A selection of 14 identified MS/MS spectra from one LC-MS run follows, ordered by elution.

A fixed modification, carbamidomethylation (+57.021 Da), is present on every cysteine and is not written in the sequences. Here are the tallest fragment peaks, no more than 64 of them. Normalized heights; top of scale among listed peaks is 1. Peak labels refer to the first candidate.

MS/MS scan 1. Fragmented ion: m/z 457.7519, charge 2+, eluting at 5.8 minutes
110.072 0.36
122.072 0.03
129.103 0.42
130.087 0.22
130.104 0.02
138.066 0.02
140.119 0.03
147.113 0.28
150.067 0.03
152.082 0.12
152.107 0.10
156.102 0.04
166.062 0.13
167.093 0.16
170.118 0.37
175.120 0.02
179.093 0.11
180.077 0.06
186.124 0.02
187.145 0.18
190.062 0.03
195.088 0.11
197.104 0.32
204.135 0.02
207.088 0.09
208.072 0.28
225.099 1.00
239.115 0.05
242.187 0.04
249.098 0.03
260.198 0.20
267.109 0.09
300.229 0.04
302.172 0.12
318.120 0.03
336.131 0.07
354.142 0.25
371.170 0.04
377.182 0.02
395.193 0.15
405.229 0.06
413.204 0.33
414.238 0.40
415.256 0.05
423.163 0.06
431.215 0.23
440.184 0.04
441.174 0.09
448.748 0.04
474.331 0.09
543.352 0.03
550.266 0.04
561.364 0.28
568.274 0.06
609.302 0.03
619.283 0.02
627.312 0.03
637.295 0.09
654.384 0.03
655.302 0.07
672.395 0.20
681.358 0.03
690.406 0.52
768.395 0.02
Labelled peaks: y1 +K = 147.113; y2 +L = 260.198; y3 +K[+86.0368] = 474.331; y4 +S = 561.364; y5 +E = 690.406; y6++ +H = 414.238; b2 +SH = 225.099; b3 +E = 354.142; b4 +S = 441.174; b5 +K[+86.0368] = 655.302; b6 +L = 768.395; y1-H2O = 129.103; y1-NH3 = 130.087; y2-H2O = 242.187; y4-H2O = 543.352; y5-H2O = 672.395; y6-H2O++ = 405.229; b2-H2O = 207.088; b3-H2O = 336.131; b4-H2O = 423.163; b5-H2O = 637.295; a2 = 197.104; a5 = 627.312; precursor-H2O++ = 448.748; int. HE-CO = 239.115; int. HE-H2O = 249.098; int. HE = 267.109; int. SK[+86.0368] = 302.172; int. ESK[+86.0368]-H2O = 413.204; int. SK[+86.0368]L = 415.256; int. ESK[+86.0368] = 431.215; int. HESK[+86.0368] = 568.274; immonium H = 110.072; y1-H2O M+1 = 130.104
Proposed peptides: {"SHESK[+86.0368]LK": "high, 90%"}
Formula: C39H67N11O14 | Organism: Mus musculus

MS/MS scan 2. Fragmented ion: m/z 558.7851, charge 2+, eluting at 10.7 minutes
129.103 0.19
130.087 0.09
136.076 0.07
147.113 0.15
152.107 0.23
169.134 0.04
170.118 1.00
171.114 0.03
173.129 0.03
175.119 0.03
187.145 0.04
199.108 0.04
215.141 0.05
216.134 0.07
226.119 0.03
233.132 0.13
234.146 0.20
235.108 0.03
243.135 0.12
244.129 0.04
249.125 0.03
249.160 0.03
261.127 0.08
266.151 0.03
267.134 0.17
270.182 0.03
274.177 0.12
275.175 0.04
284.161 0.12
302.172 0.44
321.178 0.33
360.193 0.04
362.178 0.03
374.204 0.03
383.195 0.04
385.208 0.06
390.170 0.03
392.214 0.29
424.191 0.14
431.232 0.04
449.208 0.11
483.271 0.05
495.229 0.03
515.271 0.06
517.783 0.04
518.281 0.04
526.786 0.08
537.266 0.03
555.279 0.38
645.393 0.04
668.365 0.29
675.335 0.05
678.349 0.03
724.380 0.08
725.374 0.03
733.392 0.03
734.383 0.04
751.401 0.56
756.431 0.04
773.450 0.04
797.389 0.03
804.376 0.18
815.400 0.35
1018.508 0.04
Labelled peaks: y1 +K = 147.113; y2 +S = 234.146; y3 +S = 321.178; y4 +A = 392.214; y5 +Y = 555.279; y6 +I = 668.365; y7 +M[+15.9949] = 815.400; y8++ +K[+86.0368] = 515.271; b2 +SK[+86.0368] = 302.172; b3 +M[+15.9949] = 449.208; y1-H2O = 129.103; y1-NH3 = 130.087; y2-H2O = 216.134; y4-H2O = 374.204; y5-H2O = 537.266; y7-CH4SO = 751.401; y7-H2O = 797.389; y8-CH4SO++ = 483.271; b2-H2O = 284.161; b3-CH4SO = 385.208; a2 = 274.177; precursor-CH4SO++ = 526.786; int. M[+15.9949]I-CO = 233.132; int. YA = 235.108; int. M[+15.9949]I = 261.127; int. K[+86.0368]M[+15.9949] = 362.178; int. M[+15.9949]IY = 424.191; int. M[+15.9949]IYA = 495.229; immonium Y = 136.076
Proposed peptides: {"SK[+86.0368]M[+15.9949]IYASSK": "high, 90%"}
Formula: C48H81N11O17S

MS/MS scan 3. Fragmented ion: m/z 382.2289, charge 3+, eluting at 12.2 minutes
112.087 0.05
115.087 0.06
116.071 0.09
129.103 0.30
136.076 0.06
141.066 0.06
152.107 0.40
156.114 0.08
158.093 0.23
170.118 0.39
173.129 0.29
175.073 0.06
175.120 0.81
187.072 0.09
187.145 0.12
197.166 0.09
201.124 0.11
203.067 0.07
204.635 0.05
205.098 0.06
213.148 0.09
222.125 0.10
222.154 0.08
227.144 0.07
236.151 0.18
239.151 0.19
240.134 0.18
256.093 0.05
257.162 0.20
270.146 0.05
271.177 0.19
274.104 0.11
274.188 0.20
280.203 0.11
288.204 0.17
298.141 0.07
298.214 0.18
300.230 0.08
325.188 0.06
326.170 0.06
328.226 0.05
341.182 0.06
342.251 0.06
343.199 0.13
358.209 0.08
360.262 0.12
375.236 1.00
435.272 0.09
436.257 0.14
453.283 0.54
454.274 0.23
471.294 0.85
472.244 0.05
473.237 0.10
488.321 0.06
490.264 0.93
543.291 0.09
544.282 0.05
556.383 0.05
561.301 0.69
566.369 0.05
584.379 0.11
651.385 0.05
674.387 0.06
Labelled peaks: y1 +R = 175.120; y2 +L = 288.204; y3 +S = 375.236; y4 +D = 490.264; y5 +A = 561.301; y6 +L = 674.387; b2 +KQ = 257.162; b3 +K[+86.0368] = 471.294; b3++ = 236.151; b4 +L = 584.379; y1-NH3 = 158.093; y2-NH3 = 271.177; y3-NH3 = 358.209; y4-NH3 = 473.237; y5-H2O = 543.291; b2-H2O = 239.151; b2-NH3 = 240.134; b3-H2O = 453.283; b3-H2O++ = 227.144; b4-H2O = 566.369; a4 = 556.383; int. SL-CO = 173.129; int. DS-CO = 175.073; int. AD = 187.072; int. SL = 201.124; int. DS = 203.067; int. ADS-H2O = 256.093; int. ADS = 274.104; int. K[+86.0368]L-CO = 300.230; int. K[+86.0368]L = 328.226; int. QK[+86.0368] = 343.199; immonium R-NH3 = 112.087
Proposed peptides: {"KQK[+86.0368]LADSLR": "high, 85%", "K[+86.0368]QKLADSLR": "very low, 5%"}
Same sequence; the site is what is uncertain.
Formula: C49H89N15O16 | Organism: Mus musculus

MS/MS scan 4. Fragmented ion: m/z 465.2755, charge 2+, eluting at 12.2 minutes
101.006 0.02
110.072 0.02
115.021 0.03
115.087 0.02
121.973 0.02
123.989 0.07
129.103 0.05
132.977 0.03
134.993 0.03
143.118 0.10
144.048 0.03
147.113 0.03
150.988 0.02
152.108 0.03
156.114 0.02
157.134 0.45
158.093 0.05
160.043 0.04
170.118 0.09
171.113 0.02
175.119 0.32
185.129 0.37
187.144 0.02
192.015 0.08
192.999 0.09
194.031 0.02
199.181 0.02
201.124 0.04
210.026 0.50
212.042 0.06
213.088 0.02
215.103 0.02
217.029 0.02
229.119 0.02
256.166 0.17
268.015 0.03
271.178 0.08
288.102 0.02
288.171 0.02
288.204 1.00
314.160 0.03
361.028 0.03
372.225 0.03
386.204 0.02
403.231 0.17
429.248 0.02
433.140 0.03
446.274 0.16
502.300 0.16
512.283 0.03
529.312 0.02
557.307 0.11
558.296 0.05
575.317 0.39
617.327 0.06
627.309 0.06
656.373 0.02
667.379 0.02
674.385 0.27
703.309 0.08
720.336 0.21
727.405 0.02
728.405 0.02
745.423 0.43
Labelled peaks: y1 +R = 175.119; y3 +GK[+86.0368] = 446.274; y4 +E = 575.317; y5 +V = 674.385; y6 +A = 745.423; b2 +AL = 185.129; b3 +A = 256.166; y1-NH3 = 158.093; y2-NH3 = 372.225; y3-NH3 = 429.248; y4-H2O = 557.307; y4-NH3 = 558.296; y5-H2O = 656.373; y6-H2O = 727.405; a2 = 157.134; int. AV-CO = 143.118; int. AV = 171.113; int. VE-CO = 201.124; int. VE = 229.119
Proposed peptides: {"ALAVEGK[+86.0368]R": "high, 90%"}
Formula: C40H72N12O13

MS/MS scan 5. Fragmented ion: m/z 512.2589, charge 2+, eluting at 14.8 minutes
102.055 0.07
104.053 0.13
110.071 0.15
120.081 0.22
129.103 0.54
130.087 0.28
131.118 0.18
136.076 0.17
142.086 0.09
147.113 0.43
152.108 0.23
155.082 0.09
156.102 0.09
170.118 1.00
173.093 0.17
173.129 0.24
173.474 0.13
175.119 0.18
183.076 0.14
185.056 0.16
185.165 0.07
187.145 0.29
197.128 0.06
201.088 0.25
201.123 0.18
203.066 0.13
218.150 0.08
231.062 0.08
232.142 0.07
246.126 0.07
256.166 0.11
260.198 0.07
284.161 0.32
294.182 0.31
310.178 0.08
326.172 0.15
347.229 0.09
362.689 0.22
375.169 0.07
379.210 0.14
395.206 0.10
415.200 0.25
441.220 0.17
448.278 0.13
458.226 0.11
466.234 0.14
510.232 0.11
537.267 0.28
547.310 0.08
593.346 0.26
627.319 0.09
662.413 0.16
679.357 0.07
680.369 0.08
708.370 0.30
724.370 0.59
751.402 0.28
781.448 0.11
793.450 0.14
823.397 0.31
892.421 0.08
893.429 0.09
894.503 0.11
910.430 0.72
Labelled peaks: y1 +R = 175.119; y2 +G = 232.142; y3 +F = 379.210; y4 +K[+86.0368] = 593.346; y5 +D = 708.370; y6 +D = 823.397; y7 +S = 910.430; b2 +IS = 201.123; y7-H2O = 892.421; a2 = 173.129; immonium F = 120.081; y7-H2O M+1 = 893.429
Proposed peptides: {"ISDDK[+86.0368]FGR": "high, 90%"}
Formula: C44H70N12O16 | Organism: Mus musculus

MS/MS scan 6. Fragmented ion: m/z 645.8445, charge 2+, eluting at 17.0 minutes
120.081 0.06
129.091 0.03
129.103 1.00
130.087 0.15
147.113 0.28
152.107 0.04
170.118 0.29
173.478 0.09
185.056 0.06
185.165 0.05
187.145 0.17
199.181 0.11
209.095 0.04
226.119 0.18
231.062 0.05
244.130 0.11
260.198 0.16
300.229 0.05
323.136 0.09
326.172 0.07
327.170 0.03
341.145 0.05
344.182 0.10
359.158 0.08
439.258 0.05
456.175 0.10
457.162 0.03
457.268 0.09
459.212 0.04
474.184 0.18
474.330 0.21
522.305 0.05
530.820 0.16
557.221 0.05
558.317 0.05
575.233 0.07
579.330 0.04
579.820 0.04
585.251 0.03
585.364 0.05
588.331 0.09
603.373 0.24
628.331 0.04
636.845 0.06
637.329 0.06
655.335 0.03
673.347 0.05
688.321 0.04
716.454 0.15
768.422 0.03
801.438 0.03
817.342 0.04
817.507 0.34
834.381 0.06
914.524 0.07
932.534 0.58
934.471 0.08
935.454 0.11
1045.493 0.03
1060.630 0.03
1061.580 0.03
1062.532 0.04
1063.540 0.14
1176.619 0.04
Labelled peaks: y1 +K = 147.113; y2 +L = 260.198; y3 +K[+86.0368] = 474.330; y4 +E = 603.373; y5 +I = 716.454; y6 +T = 817.507; y7 +D = 932.534; y8 +K = 1060.630; y8++ = 530.820; y9++ +D = 588.331; b2 +DD = 231.062; b3 +K = 359.158; b4 +D = 474.184; b5 +T = 575.233; b6 +I = 688.321; y1-H2O = 129.103; y1-NH3 = 130.087; y4-H2O = 585.364; y7-H2O = 914.524; y8-NH3++ = 522.305; y9-H2O++ = 579.330; y9-NH3++ = 579.820; b3-H2O = 341.145; b4-H2O = 456.175; b4-NH3 = 457.162; b5-H2O = 557.221; precursor-H2O++ = 636.845; precursor-NH3++ = 637.329; int. DK = 244.130; int. EK[+86.0368]-H2O = 326.172; int. EK[+86.0368] = 344.182; int. IEK[+86.0368]-H2O = 439.258; int. IEK[+86.0368] = 457.268; int. DTIE = 459.212; int. TIEK[+86.0368] = 558.317
Proposed peptides: {"DDKDTIEK[+86.0368]LK": "high, 90%"}
Formula: C55H95N13O22

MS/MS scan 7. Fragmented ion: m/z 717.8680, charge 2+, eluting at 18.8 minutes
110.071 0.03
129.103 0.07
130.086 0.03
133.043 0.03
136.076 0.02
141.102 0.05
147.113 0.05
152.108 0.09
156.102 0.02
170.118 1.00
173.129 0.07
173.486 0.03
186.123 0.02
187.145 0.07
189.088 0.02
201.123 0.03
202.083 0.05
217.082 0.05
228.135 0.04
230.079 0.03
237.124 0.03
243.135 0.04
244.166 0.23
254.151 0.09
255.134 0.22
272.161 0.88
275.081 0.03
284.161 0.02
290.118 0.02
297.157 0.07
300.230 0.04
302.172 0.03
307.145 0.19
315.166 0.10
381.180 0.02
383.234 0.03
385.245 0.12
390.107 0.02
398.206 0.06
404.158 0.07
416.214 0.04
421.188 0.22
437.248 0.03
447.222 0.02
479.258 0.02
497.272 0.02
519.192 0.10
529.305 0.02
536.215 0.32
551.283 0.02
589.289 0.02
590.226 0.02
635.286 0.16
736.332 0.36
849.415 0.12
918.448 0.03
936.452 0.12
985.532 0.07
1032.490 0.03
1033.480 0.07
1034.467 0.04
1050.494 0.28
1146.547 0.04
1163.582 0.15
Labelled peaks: y1 +K = 147.113; y2 +C = 307.145; y3 +N = 421.188; y4 +D = 536.215; y5 +V = 635.286; y6 +T = 736.332; y7 +I = 849.415; y8 +S = 936.452; y9 +N = 1050.494; y10 +I = 1163.582; b2 +GK[+86.0368] = 272.161; b3 +I = 385.245; y1-H2O = 129.103; y1-NH3 = 130.086; y2-NH3 = 290.118; y3-NH3 = 404.158; y4-NH3 = 519.192; y8-H2O = 918.448; y9-H2O = 1032.490; y10-NH3 = 1146.547; b2-H2O = 254.151; b2-NH3 = 255.134; a2 = 244.166; int. SI-CO = 173.129; int. SI = 201.123; int. NS = 202.083; int. IN = 228.135; int. DN = 230.079; int. NC = 275.081; int. SIT-H2O = 284.161; int. INS-H2O = 297.157; int. SIT = 302.172; int. INS = 315.166; int. DNC = 390.107; int. NSIT = 416.214; immonium C(cam) = 133.043
Proposed peptides: {"GK[+86.0368]INSITVDNCK": "high, 90%"}
Formula: C59H103N17O22S | Organism: Mus musculus

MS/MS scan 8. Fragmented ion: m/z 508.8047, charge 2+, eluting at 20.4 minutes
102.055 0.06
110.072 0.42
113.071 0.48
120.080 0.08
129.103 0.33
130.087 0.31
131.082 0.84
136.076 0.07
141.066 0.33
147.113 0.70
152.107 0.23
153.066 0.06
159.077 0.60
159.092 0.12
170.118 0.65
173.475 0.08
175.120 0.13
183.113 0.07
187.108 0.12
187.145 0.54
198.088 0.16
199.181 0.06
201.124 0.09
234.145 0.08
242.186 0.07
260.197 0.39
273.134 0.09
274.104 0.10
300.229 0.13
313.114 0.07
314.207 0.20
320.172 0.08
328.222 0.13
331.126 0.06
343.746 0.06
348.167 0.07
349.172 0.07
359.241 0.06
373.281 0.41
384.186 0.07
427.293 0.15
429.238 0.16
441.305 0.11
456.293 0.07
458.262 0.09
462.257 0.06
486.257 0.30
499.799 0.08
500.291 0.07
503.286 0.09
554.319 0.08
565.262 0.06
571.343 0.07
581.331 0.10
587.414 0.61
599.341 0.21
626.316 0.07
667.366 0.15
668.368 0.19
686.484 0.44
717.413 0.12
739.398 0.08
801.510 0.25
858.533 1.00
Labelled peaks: y1 +K = 147.113; y2 +L = 260.197; y3 +L = 373.281; y4 +K[+86.0368] = 587.414; y5 +V = 686.484; y5++ = 343.746; y6 +D = 801.510; y7 +G = 858.533; b2 +GT = 159.077; b4 +GD = 331.126; y1-H2O = 129.103; y1-NH3 = 130.087; y2-H2O = 242.186; b2-H2O = 141.066; b3-H2O = 198.088; b4-H2O = 313.114; b6-H2O = 626.316; b7-H2O = 739.398; a2 = 131.082; precursor-H2O++ = 499.799; precursor-NH3++ = 500.291; int. TGD = 274.104; int. K[+86.0368]L-CO = 300.229; int. VK[+86.0368] = 314.207; int. K[+86.0368]L = 328.222; int. VK[+86.0368]L = 427.293; int. DVK[+86.0368] = 429.238; int. K[+86.0368]LL = 441.305; int. GDVK[+86.0368] = 486.257
Proposed peptides: {"GTGDVK[+86.0368]LLK": "high, 90%"}
Formula: C45H81N11O15

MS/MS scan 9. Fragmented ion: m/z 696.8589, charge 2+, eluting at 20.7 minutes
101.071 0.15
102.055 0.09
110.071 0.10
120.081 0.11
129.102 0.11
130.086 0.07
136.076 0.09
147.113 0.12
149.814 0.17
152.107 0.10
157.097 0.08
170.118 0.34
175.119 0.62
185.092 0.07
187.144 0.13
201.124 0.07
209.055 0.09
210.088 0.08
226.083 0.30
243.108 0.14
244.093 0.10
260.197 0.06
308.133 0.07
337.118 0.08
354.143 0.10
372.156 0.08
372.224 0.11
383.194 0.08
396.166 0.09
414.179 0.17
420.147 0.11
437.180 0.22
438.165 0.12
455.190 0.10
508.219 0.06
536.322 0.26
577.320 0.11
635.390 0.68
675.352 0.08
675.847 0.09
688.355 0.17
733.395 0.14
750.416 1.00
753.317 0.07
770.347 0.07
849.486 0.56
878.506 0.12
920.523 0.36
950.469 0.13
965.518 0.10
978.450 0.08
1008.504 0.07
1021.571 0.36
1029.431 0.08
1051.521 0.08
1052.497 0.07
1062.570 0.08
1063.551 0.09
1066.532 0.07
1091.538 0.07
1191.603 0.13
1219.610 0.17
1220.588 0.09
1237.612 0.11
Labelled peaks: y1 +R = 175.119; y3 +FK[+86.0368] = 536.322; y4 +V = 635.390; y5 +D = 750.416; y6 +V = 849.486; y7 +A = 920.523; y8 +T = 1021.571; b2 +EN = 244.093; b3 +Q = 372.156; y2-NH3 = 372.224; y5-NH3 = 733.395; b2-H2O = 226.083; b3-H2O = 354.143; b4-H2O = 455.190; a1 = 102.055; precursor-NH3++ = 688.355; int. NQ = 243.108; immonium Q = 101.071; immonium F = 120.081
Proposed peptides: {"ENQTAVDVFK[+86.0368]R": "high, 90%"}
Formula: C60H97N17O21 | Organism: Mus musculus

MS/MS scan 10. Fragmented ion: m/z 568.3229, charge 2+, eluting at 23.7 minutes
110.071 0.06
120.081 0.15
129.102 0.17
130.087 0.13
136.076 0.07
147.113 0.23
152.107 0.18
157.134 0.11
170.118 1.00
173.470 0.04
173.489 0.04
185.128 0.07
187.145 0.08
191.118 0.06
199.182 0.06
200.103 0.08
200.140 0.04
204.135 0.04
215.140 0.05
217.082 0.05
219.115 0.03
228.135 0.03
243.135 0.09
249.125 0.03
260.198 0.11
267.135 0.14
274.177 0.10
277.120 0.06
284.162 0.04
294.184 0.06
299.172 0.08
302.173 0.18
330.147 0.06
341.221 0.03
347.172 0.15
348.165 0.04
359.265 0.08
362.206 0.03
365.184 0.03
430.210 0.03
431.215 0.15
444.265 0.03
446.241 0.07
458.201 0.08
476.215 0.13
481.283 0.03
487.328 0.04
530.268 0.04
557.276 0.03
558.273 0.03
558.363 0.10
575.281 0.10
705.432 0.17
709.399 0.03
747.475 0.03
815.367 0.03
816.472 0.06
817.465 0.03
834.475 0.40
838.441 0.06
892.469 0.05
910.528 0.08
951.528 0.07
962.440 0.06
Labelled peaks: y1 +K = 147.113; y2 +I = 260.198; y3 +V = 359.265; y4 +Q = 487.328; y5 +A = 558.363; y6 +F = 705.432; y7 +E = 834.475; b2 +SK[+86.0368] = 302.173; b3 +E = 431.215; y1-H2O = 129.102; y1-NH3 = 130.087; y7-H2O = 816.472; b2-H2O = 284.162; b7-NH3++ = 430.210; a2 = 274.177; int. AQV = 299.172; int. QVI = 341.221; int. FAQ = 347.172; int. FAQV = 446.241; int. EFAQ = 476.215; immonium F = 120.081
Proposed peptides: {"SK[+86.0368]EFAQVIK": "high, 90%"}
Formula: C52H86N12O16 | Organism: Mus musculus

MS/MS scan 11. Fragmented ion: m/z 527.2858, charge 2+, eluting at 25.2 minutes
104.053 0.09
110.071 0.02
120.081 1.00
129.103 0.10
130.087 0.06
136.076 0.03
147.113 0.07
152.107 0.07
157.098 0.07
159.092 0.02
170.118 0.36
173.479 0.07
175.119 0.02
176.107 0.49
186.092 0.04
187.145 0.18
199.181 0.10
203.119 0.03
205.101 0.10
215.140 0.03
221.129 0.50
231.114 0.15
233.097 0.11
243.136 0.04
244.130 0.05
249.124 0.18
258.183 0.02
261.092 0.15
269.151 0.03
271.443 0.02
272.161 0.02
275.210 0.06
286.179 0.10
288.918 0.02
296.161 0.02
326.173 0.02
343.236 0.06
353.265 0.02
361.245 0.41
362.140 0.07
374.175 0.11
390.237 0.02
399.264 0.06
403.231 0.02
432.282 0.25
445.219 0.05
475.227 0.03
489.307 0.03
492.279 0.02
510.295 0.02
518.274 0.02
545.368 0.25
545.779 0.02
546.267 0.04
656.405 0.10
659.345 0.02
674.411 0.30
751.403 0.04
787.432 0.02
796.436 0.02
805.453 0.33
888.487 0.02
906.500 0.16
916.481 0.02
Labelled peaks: y1 +K = 147.113; y2 +K[+86.0368] = 361.245; y3 +A = 432.282; y4 +L = 545.368; y5 +E = 674.411; y6 +M = 805.453; y6++ = 403.231; y7 +T = 906.500; b2 +FT = 249.124; y1-H2O = 129.103; y1-NH3 = 130.087; y2-H2O = 343.236; y5-H2O = 656.405; y7-H2O = 888.487; b2-H2O = 231.114; a2 = 221.129; int. TM-CO = 205.101; int. EL-CO = 215.140; int. TM = 233.097; int. EL = 243.136; int. AK[+86.0368]-CO = 258.183; int. ME = 261.092; int. AK[+86.0368] = 286.179; int. TME = 362.140; int. MEL = 374.175; int. LAK[+86.0368] = 399.264; int. TMEL = 475.227; immonium M = 104.053; immonium F = 120.081
Proposed peptides: {"FTMELAK[+86.0368]K": "high, 90%"}
Formula: C48H80N10O14S | Organism: Mus musculus

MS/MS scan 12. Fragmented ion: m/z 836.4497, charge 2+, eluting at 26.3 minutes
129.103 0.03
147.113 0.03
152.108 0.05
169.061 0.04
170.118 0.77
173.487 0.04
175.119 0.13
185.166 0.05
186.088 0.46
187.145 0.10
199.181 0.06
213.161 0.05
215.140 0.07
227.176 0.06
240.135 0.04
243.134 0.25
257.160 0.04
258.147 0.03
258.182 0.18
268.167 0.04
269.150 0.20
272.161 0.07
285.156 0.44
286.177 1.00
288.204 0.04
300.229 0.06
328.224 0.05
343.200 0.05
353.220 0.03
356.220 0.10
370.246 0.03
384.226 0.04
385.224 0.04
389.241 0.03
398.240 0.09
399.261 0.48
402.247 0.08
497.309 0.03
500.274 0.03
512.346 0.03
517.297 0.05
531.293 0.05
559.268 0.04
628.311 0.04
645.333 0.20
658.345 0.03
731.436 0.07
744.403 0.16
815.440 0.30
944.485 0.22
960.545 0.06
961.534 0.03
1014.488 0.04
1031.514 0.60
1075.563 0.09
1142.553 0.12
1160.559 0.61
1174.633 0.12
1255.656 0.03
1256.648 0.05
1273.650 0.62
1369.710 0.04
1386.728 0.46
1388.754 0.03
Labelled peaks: y1 +R = 175.119; y2 +L = 288.204; y3 +N = 402.247; y4 +E = 531.293; y5 +N = 645.333; y6 +V = 744.403; y7 +A = 815.440; y8 +E = 944.485; y9 +S = 1031.514; y10 +E = 1160.559; y11 +L = 1273.650; y12 +L = 1386.728; b2 +AK[+86.0368] = 286.177; b3 +L = 399.261; b4 +L = 512.346; y3-NH3 = 385.224; y5-NH3 = 628.311; y9-NH3 = 1014.488; y10-H2O = 1142.553; y12-NH3 = 1369.710; b2-H2O = 268.167; b2-NH3 = 269.150; a2 = 258.182; int. LL-CO = 199.181; int. LE-CO = 215.140; int. LL = 227.176; int. LE = 243.134; int. AVN = 285.156; int. K[+86.0368]L-CO = 300.229; int. K[+86.0368]L = 328.224; int. LLE = 356.220
Proposed peptides: {"AK[+86.0368]LLESEAVNENLR": "high, 90%"}
Formula: C71H122N20O26 | Organism: Mus musculus

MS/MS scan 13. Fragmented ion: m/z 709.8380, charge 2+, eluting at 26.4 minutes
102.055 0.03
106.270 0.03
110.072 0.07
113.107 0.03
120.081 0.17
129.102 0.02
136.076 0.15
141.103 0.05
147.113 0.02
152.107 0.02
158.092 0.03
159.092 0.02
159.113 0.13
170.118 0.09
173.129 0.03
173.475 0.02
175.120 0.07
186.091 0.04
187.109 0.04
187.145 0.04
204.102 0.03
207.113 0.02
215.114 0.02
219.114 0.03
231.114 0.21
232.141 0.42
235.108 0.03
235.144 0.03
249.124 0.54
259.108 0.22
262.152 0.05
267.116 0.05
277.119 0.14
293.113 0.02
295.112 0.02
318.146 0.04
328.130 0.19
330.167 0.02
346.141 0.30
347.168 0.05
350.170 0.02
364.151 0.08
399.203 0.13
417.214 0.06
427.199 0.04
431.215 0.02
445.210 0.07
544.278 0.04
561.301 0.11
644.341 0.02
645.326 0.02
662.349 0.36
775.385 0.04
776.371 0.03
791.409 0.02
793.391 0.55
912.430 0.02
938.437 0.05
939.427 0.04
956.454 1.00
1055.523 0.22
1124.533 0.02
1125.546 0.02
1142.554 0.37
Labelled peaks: y1 +R = 175.120; y2 +G = 232.141; y3 +D = 347.168; y4 +K[+86.0368] = 561.301; y5 +T = 662.349; y6 +M = 793.391; y7 +Y = 956.454; y8 +V = 1055.523; y9 +S = 1142.554; b2 +EF = 277.119; b3 +S = 364.151; y1-NH3 = 158.092; y2-NH3 = 215.114; y4-NH3 = 544.278; y5-H2O = 644.341; y6-H2O = 775.385; y7-H2O = 938.437; y7-NH3 = 939.427; b2-H2O = 259.108; b3-H2O = 346.141; b4-H2O = 445.210; a1 = 102.055; a2 = 249.124; int. SV-CO = 159.113; int. SV = 187.109; int. FS-CO = 207.113; int. FS = 235.108; int. YM-CO = 267.116; int. YM = 295.112; int. K[+86.0368]D = 330.167; int. SVY = 350.170; int. TK[+86.0368]D = 431.215; immonium F = 120.081; immonium Y = 136.076
Proposed peptides: {"EFSVYMTK[+86.0368]DGR": "high, 90%"}
Formula: C62H95N15O21S | Organism: Mus musculus

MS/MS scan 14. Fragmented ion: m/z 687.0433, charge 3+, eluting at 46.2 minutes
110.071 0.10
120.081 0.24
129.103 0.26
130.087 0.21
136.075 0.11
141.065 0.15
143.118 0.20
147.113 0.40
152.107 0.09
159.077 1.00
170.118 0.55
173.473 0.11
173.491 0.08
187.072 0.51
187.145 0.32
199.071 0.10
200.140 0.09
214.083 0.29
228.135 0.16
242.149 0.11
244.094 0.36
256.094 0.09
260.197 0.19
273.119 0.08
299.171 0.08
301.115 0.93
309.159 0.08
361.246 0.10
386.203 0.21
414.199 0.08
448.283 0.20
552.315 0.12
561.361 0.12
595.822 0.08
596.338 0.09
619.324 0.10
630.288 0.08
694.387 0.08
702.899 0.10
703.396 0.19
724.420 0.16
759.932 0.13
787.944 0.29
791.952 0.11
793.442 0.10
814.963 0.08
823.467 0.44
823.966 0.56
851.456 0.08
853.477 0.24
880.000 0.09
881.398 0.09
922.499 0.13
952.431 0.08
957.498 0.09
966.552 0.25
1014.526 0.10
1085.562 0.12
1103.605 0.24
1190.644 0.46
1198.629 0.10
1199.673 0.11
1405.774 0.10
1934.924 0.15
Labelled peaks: y1 +K = 147.113; y2 +L = 260.197; y3 +T = 361.246; y4 +S = 448.283; y5 +L = 561.361; y6 +Y = 724.420; y7 +E = 853.477; y8 +L = 966.552; y9 +H = 1103.605; y9++ = 552.315; y10 +S = 1190.644; y10++ = 595.822; y11++ +K[+86.0368] = 702.899; y13++ +GL = 787.944; y14++ +A = 823.467; y15++ +I = 880.000; b2 +DA = 187.072; b3 +G = 244.094; b4 +G = 301.115; b5 +I = 414.199; y1-H2O = 129.103; y1-NH3 = 130.087; y11-NH3++ = 694.387; y14-NH3++ = 814.963; b9-H2O = 851.456; a2 = 159.077; a4 = 273.119; a5 = 386.203; int. GGI = 228.135; int. GIA = 242.149; int. AGGI = 299.171; immonium H = 110.071; immonium Y = 136.075; y14++ M+1 = 823.966
Proposed peptides: {"DAGGIAGLK[+86.0368]SHLEYLSTLK": "high, 90%"}
Formula: C92H151N23O30 | Organism: Mus musculus

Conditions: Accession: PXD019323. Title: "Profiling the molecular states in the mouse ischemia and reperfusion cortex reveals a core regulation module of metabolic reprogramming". This one is from Mus musculus. Protease: trypsin. Mass spectrometer: Q Exactive Plus. Fragmentation method: HCD.